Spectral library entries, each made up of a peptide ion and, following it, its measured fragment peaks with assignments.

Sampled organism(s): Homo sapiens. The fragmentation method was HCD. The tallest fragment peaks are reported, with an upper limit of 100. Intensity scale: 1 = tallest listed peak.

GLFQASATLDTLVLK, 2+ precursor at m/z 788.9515
(120.0810,1.00) = immonium F
(129.1024,0.09) = y1-H2O
(130.0864,0.06) = y1-NH3
(136.0758,0.05)
(143.1180,0.14) = a2
(147.1129,0.12) = y1
(165.1024,0.25)
(171.1128,0.11) = b2
(172.1064,0.02) = int(QA-CO)
(187.1443,0.02) = int(TL-CO)
(197.1286,0.03) = int(TL-H2O)
(199.1805,0.08)
(200.1031,0.06) = int(QA)
(215.1397,0.03) = int(TL)
(227.1753,0.05)
(233.1653,0.03) = int(LF-CO)
(242.1497,0.06)
(242.1869,0.03) = y2-H2O
(259.1077,0.07)
(260.1972,0.17) = y2
(261.1595,0.03) = int(LF)
(273.1595,0.08)
(276.1344,0.62) = int(FQ)
(300.1710,0.03) = b3-H2O
(302.1481,0.02)
(310.1770,0.03)
(311.1722,0.03)
(312.1563,0.04)
(314.2074,0.03) = int(TLV)
(318.1812,0.14) = b3
(325.1871,0.10)
(330.1704,0.07)
(335.2078,0.07)
(344.1967,0.05)
(347.1712,0.08) = int(FQA)
(353.1813,0.08)
(359.2652,0.13) = y3
(361.2250,0.04)
(370.2100,0.03)
(389.2190,0.06) = int(LFQ)
(412.2195,0.03)
(424.1804,0.04)
(429.2357,0.05) = int(DTLV)
(431.2120,0.02) = int(TLDT)
(440.2149,0.02)
(441.2125,0.03)
(442.1907,0.03)
(446.2454,0.04)
(458.2401,0.03)
(472.2558,0.08)
(472.3498,0.07) = y4
(488.2376,0.04)
(489.2858,0.05) = a5
(500.2556,0.04) = b5-NH3
(502.2614,0.02)
(517.2772,0.07) = b5
(526.2884,0.04)
(542.3264,0.03)
(544.2980,0.04)
(553.2578,0.03)
(571.2693,0.05)
(573.3980,0.19) = y5
(589.2832,0.03)
(597.3246,0.04)
(604.3050,0.03) = b6
(612.8523,0.03)
(615.3318,0.03)
(621.3588,0.12) = y12-H2O²⁺
(625.3607,0.04)
(642.3132,0.03)
(643.3761,0.04)
(657.3371,0.04) = b7-H2O
(660.3224,0.02)
(666.3456,0.05)
(684.3542,0.09)
(686.3879,0.04)
(686.8776,0.02)
(688.4258,0.17) = y6
(696.3865,0.03)
(702.3663,0.05)
(714.4034,0.03)
(755.3969,0.05)
(768.4342,0.03)
(773.4065,0.05)
(783.4225,0.05)
(801.5245,0.13)
(854.4647,0.04)
(866.4307,0.02)
(872.4743,0.05)
(896.4994,0.02)
(902.5556,0.32) = y8
(973.5945,0.30) = y9
(1042.6174,0.07) = y10-H2O
(1060.6255,0.71) = y10
(1113.6501,0.08) = y11-H2O
(1131.6628,0.64) = y11
(1241.7134,0.03) = y12-H2O
(1242.6974,0.12) = y12-NH3
(1259.7201,0.12) = y12
(1406.7936,0.02) = y13
P(correct): 0.99

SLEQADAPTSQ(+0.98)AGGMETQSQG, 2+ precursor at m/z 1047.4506
(173.1283,0.30) = a2
(181.0606,0.11)
(186.0872,0.40) = y2-H2O
(187.0710,0.40) = y2-NH3
(199.0716,0.13)
(200.1031,0.10) = int(QA)
(201.1232,0.37) = b2
(204.0977,0.44) = y2
(216.0975,0.76) = int(QS)
(230.1134,0.35) = int(TQ)
(240.0976,0.44) = int(EQ-H2O)
(258.1079,0.40) = int(EQ)
(274.1024,0.31) = y3-NH3
(291.1296,0.80) = y3
(299.1367,0.10)
(309.1195,0.14)
(311.1349,0.12)
(315.1295,0.31) = int(QAD)
(326.1449,0.10)
(327.1304,0.12)
(330.1652,0.32) = b3
(341.1452,0.14)
(347.1922,0.12)
(369.1389,0.10)
(369.1773,0.12)
(371.1912,0.12) = int(LEQ)
(384.1525,0.10)
(386.1668,0.13) = int(QADA)
(401.1772,0.18) = y4-H2O
(402.1642,0.14) = y4-NH3
(415.1815,0.13) = int(PTSQ(+0.98))
(419.1907,0.28) = y4
(426.1619,0.25)
(428.1759,0.14)
(440.2142,0.18) = b4-H2O
(444.1722,0.24) = int(EQAD)
(445.2034,0.11) = int(TQSQ)
(456.1736,0.12)
(458.2239,0.36) = b4
(486.2204,0.21) = int(PTSQ(+0.98)A)
(494.2226,0.10)
(497.2012,0.15)
(511.2498,0.20) = b5-H2O
(512.2400,0.16) = b5-NH3
(515.1995,0.11)
(520.2357,0.38) = y5
(529.2646,0.44) = b5
(547.2192,0.11)
(551.2485,0.12)
(569.2536,0.12)
(586.2296,0.12)
(587.2642,0.14)
(604.2416,0.14)
(626.2784,0.23) = b6-H2O
(627.2723,0.15) = b6-NH3
(644.2924,0.41) = b6
(649.2770,0.11) = y6
(657.2681,0.12)
(670.3061,0.12)
(675.2750,0.11)
(680.2910,0.12)
(687.3266,0.12) = a7
(691.2709,0.15)
(697.3148,0.54) = b7-H2O
(698.3096,0.26) = b7-NH3
(715.3253,0.93) = b7
(731.3052,0.12)
(762.3110,0.16) = y7-H2O
(801.3252,0.11)
(819.3306,0.12) = y8-H2O
(837.3435,0.13) = y8
(842.3398,0.11)
(860.3493,0.26)
(872.3653,0.10)
(873.3464,0.11)
(876.3477,0.10) = y9-H2O
(877.3395,0.11) = y9-NH3
(890.3694,0.10)
(891.3616,0.12)
(894.3583,0.32) = y9
(895.3821,0.17)
(913.4190,0.14) = b9
(931.3929,0.10)
(943.3868,0.14)
(961.3937,0.12)
(965.3918,0.28) = y10
(1000.4561,0.16) = b10
(1071.4436,0.14)
(1089.4517,0.26)
(1090.4419,0.12)
(1129.5035,0.18) = b11
(1158.4631,0.10)
(1176.4927,0.17)
(1181.4823,0.15) = y12
(1200.5297,0.14) = b12
(1361.5786,0.21) = y14-H2O
(1362.5377,0.24) = y14-NH3
(1379.5780,1.00) = y14
(1450.5929,0.18) = y15
(1451.6207,0.14)
P(correct): 0.99

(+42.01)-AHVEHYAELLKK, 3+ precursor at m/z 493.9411
(110.0724,0.65) = immonium H
(119.0501,0.03)
(120.0819,0.28)
(129.1033,1.00) = y1-H2O
(130.0873,0.29) = y1-NH3
(136.0768,0.89) = immonium Y
(145.0983,0.07)
(147.1139,0.37) = y1
(173.0937,0.16) = int(AE-CO)
(175.1203,0.23)
(185.1662,0.14)
(201.0885,0.07) = int(AE)
(201.1249,0.07)
(207.1145,0.08) = int(YA-CO)
(209.1413,0.03) = int(HV-CO)
(219.1510,0.28)
(221.1300,0.02)
(230.0609,0.03)
(235.1095,0.06) = int(YA)
(237.1361,0.03) = int(HV)
(238.1250,0.03)
(242.1882,0.15) = int(LK)
(243.1363,0.03) = int(EL)
(247.1453,0.15)
(251.1158,0.35) = b2
(257.1990,0.08) = y2-H2O
(272.1754,0.16)
(275.2096,0.20) = y2
(294.1825,0.06)
(294.6503,0.13)
(308.6480,0.24) = b5²⁺
(314.1741,0.14) = int(AEL)
(316.0997,0.05)
(322.1886,0.03) = a3
(333.6568,0.05)
(341.7065,0.03)
(348.1686,0.06) = int(HVE-H2O)
(350.1857,0.18) = b3
(351.1828,0.03)
(364.1519,0.06) = int(YAE)
(366.1809,0.07) = int(HVE)
(369.1772,0.04)
(369.2249,0.22)
(376.1835,0.07)
(388.2944,0.06) = y3
(390.1795,0.20) = b6²⁺
(394.1766,0.03)
(421.2586,0.05)
(425.6986,0.15) = b7²⁺
(427.2606,0.06) = int(AELL)
(431.2419,0.06)
(432.7666,0.07) = y7²⁺
(433.6994,0.08)
(449.2542,0.32)
(450.7371,0.08)
(456.2581,0.18) = y11³⁺
(476.2254,0.07)
(477.2402,0.05) = int(YAEL)
(479.2284,0.47) = b4
(482.3155,0.09)
(487.9370,0.10) = prec-H2O³⁺
(488.1835,0.09)
(490.2207,0.42) = b8²⁺
(492.2964,0.05)
(501.2952,0.06) = y8²⁺
(501.3793,0.09) = y4
(503.2383,0.08) = int(HVEH)
(533.2668,0.05)
(546.7654,0.09) = b9²⁺
(547.2637,0.10) = b9²⁺ iso1
(588.2924,0.14) = a5
(597.3367,0.05)
(598.2799,0.03) = b5-H2O
(599.2976,0.03)
(615.3602,0.10)
(616.2885,0.52) = b5
(621.3375,0.07)
(630.4213,0.20) = y5
(638.2869,0.06)
(639.2863,0.14)
(676.3561,0.07)
(683.8844,0.06) = y11²⁺
(684.3718,0.05)
(698.3375,0.16)
(701.4603,0.37) = y6
(737.3525,0.07)
(738.3531,0.21)
(739.3577,0.22)
(750.3876,0.09)
(751.3704,0.05)
(779.3551,0.12) = b6
(797.4064,0.13)
(849.4534,0.05)
(850.4068,0.05)
(864.5289,0.16) = y7
(886.4249,0.07)
(979.4335,0.23) = b8
(996.5229,0.06)
(1092.5264,0.13) = b9
(1206.6127,0.02)
P(correct): 0.99

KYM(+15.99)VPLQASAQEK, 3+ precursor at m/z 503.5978
(129.1025,0.07) = y1-H2O
(130.0862,0.02) = y1-NH3
(131.0814,0.02) = int(AS-CO)
(136.0760,0.02) = immonium Y
(147.1126,0.05) = y1
(149.0446,0.02)
(159.0763,0.06) = int(AS)
(167.0556,0.10)
(175.1189,0.05)
(183.1490,0.12) = int(PL-CO)
(187.1441,0.02)
(190.0533,0.02)
(200.1028,0.06) = int(QA)
(211.1439,0.05) = int(PL)
(212.1036,0.02)
(239.0952,0.02)
(240.1340,0.02)
(244.1291,0.01)
(246.1570,0.02)
(247.1103,0.02) = int(M(+15.99)V)
(250.9880,0.06)
(253.1400,0.02)
(255.6415,0.10)
(258.1086,0.05) = int(QE)
(258.1447,0.07) = y2-H2O
(270.1081,0.01)
(271.1523,0.02)
(272.1719,0.05)
(276.1544,0.11) = y2
(277.6549,0.02)
(279.1327,0.02)
(281.0528,0.02)
(281.6447,0.02) = y5²⁺
(287.1353,0.03) = int(QAS)
(294.9511,0.04)
(299.0616,0.45)
(301.0591,0.02)
(301.1407,0.02)
(304.1675,0.02)
(311.1061,0.02) = int(YM(+15.99))
(318.1646,0.17) = b5²⁺
(339.2035,0.08) = int(PLQ)
(340.1664,0.02)
(341.1455,0.04)
(344.9759,0.06)
(358.1691,0.03) = int(QASA)
(359.0298,0.09)
(359.2385,0.02)
(360.7064,0.02)
(372.1881,0.14) = y7-H2O²⁺
(374.7072,0.04) = b6²⁺
(375.2014,0.02) = b3-CH4SO
(386.2031,0.07) = y3-H2O
(387.1853,0.08) = y3-NH3
(404.2120,0.06) = y3
(406.5994,0.02)
(408.9520,0.02)
(410.1729,0.07) = int(YM(+15.99)V)
(415.0383,0.12)
(416.0356,0.04)
(418.9983,0.04)
(423.2317,0.02)
(439.1981,0.08) = b3
(444.9996,0.02)
(453.2559,0.07)
(468.9211,0.04)
(469.2012,0.03)
(474.2678,0.08) = b4-CH4SO
(475.2509,0.16) = y4
(477.7490,0.02) = y9-NH3²⁺
(478.2499,0.02) = y9-NH3²⁺ iso1
(487.2143,0.02)
(490.2780,0.02)
(493.2415,0.02)
(510.2742,0.17) = a4
(538.2695,1.00) = b4
(544.3284,0.09)
(553.8013,0.02)
(562.2830,0.40) = y5
(607.3230,0.02)
(615.3055,0.05) = y6-H2O
(633.3204,0.63) = y6
(649.3386,0.02)
(673.3665,0.08)
(678.3666,0.02)
(679.3575,0.02)
(684.4091,0.05) = b6-CH4SO
(709.3095,0.02)
(720.4064,0.09) = a6
(740.3698,0.02)
(743.3747,0.08) = y7-H2O
(744.3530,0.34) = y7-NH3
(748.4055,0.36) = b6
(761.3795,0.19) = y7
(807.3942,0.05)
(818.4338,0.02)
(838.3658,0.02)
(859.4340,0.03) = b7-NH3
(874.4583,0.03) = y8
(876.4581,0.05) = b7
P(correct): 0.99